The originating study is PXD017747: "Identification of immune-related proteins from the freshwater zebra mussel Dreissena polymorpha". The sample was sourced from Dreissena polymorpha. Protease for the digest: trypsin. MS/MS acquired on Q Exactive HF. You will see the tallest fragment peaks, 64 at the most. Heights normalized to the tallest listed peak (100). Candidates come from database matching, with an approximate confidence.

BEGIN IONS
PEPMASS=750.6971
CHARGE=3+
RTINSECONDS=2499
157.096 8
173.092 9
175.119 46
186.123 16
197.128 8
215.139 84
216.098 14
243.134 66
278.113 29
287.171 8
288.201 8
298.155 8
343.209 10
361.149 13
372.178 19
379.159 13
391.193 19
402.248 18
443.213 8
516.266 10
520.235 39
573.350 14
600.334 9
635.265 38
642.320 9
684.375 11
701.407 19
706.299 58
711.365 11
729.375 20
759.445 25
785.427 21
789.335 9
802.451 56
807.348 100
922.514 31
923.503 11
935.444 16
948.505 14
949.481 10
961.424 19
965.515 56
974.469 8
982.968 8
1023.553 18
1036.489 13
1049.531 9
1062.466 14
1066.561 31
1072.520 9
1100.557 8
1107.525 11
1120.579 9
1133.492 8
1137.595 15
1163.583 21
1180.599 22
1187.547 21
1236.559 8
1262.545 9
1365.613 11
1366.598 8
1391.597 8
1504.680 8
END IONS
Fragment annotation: nothing assigned
Interpretation: no peptide assigned
Precursor neutral mass: 2249.069 Da